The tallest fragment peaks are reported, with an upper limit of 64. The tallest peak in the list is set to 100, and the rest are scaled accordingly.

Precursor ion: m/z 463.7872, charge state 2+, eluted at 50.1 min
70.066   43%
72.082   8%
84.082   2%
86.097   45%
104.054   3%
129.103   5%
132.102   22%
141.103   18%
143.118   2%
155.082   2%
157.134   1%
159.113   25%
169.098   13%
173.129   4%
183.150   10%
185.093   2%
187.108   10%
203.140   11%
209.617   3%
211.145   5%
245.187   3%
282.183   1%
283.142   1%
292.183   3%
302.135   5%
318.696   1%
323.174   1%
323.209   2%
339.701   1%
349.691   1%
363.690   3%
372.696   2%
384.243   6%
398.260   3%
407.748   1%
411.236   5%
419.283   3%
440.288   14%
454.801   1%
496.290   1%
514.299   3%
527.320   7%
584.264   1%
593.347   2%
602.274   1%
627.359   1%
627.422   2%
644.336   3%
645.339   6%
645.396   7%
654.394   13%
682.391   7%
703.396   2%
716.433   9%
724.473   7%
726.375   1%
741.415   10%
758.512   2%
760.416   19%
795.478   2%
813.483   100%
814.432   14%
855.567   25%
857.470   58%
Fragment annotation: y(1)+ +L (132.102) | y(2)+ +L (245.187) | y(6)+ (645.396) | y(7)+ +A (716.433) | y(8)+ +P (813.483) | b(2)+ +LP (211.145) | b(3)+ +A (282.183) | b(7)+ (682.391) | b(8)+ +L (795.478) | a(2)+ (183.150) | a(7)+ (654.394) | int. PA-CO (141.103) | int. PA (169.098) | imm(P) (70.066) | imm(K-NH3) (84.082) | imm(L/I) (86.097)
Peptide: LPAASKNLL
Match probability: 0.80
Competing matches: something unlisted (0.20)
Precursor neutral mass: 925.560 Da

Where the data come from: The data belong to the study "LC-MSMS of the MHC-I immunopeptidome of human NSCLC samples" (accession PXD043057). The sample derives from Homo sapiens. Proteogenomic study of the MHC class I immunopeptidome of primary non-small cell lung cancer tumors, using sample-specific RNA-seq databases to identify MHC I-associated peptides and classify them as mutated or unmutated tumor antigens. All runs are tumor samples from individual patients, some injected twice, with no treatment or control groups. Conditions of this sample: material: lung tumor tissue; clinical group: non-small cell lung carcinoma; extract: MHC class I immunoprecipitation (W6/32), eluted peptides. Prep note: protease digestion skipped. Data were collected on orbitrap.